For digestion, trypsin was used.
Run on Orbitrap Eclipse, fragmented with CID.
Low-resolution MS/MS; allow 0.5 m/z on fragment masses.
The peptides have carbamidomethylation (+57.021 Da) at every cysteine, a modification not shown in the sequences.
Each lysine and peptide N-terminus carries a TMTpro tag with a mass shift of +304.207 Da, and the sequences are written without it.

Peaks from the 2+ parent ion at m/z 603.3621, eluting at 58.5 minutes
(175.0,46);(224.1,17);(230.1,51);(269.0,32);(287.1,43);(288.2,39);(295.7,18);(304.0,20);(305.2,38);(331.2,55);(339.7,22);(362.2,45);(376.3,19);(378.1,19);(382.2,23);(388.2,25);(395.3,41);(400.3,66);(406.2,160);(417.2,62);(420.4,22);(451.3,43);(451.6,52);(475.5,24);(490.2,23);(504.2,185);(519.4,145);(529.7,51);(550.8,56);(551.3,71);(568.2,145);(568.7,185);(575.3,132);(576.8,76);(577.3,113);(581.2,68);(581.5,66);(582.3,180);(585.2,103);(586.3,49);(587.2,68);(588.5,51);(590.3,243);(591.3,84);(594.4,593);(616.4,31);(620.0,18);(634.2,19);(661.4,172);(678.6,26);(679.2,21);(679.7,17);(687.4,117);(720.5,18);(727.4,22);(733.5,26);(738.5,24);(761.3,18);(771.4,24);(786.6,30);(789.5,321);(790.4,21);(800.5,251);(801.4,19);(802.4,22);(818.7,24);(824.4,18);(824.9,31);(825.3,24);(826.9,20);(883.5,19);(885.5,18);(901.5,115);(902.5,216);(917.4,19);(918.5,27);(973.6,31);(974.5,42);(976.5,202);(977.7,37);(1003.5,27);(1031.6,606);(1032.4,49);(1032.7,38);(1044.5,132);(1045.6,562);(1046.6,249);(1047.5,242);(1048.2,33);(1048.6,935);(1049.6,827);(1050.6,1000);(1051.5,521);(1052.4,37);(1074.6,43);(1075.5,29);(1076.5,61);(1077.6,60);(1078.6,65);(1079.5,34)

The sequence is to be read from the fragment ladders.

The precursor's neutral mass is 1204.710 Da, given m/z 603.3621 and charge 2+.

Start at 19.018 (water plus a proton) and follow the y series from the C-terminus:
y1 175.0: +156.0 = R
y3 417.2: +242.2 = maybe E + L/I, or N + Q; order not shown
y 687.4: +270.2 = maybe N + R; order not shown
y 800.5: +113.1 = L/I
Gap from the last y ion to MH+: 405.2 = T with the terminal +304.21

b series, read from the N-terminus, beginning at a proton (1.007):
b1 406.2: +405.2 = T with the terminal +304.21
b2 519.4: +113.2 = L/I
b3 590.3: +70.9 = A
b4 661.4: +71.1 = A
b5 789.5: +128.1 = Q
b6 902.5: +113.0 = L/I
b7 1031.6: +129.1 = E
Last b ion to MH+ minus water: 156.1 = R

Spectrum assigned to TLAAQLER (calc. 1204.710 Da). The ladders do not distinguish L from I.

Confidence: almost certain, 99%
Fragment matches: 175.0 y1; 287.1 y2-NH3; 406.2 b1; 417.2 y3; 519.4 b2; 590.3 b3; 591.3 b3 13C; 594.4 precursor-H2O^2+; 661.4 b4; 687.4 y6; 771.4 b5-H2O; 789.5 b5; 790.4 b5 13C; 800.5 y7; 801.4 y7 13C; 902.5 b6; 1031.6 b7